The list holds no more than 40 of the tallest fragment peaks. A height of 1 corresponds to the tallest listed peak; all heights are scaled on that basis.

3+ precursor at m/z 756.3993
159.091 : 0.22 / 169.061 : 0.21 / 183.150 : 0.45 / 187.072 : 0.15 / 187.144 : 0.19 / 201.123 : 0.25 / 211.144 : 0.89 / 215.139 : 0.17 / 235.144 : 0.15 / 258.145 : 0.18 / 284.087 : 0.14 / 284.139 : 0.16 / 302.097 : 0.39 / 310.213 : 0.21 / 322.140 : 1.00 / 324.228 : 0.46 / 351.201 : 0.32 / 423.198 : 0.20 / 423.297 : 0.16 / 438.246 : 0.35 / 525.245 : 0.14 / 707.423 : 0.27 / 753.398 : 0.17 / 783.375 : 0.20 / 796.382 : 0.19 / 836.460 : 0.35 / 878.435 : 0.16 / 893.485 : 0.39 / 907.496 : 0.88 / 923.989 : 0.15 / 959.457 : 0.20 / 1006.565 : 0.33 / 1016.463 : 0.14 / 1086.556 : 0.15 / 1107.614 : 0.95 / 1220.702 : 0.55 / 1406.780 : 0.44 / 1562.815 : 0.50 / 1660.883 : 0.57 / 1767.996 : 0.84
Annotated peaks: 438.246 is y3; 707.423 is y6; 836.460 is y7; 907.496 is y8; 1006.565 is y9; 1107.614 is y10; 1220.702 is y11; 1406.780 is y12; 923.989 is y18^2+; 322.140 is b3; 159.091 is imm. W
Candidate: TGYVAGGPSAWLTVAEGIVH[+57.0215]PK
Chance of being right: 35%
Other possibilities: another sequence or form 65%
Precursor neutral mass: 2266.176 Da

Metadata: The sample comes from Flavobacterium johnsoniae. Conditions of this sample: strain: CJ1827 (streptomycin-resistant derivative of ATCC 17061); material: cell lysate; medium: Casitone Yeast Extract (CYE); extract: anti-GFP co-immunoprecipitation after DSSO cross-linking. Peptides were produced with trypsin as the protease. MS/MS acquired on Q Exactive Plus. Charge deconvolution was applied to those fragments whose charge was readable.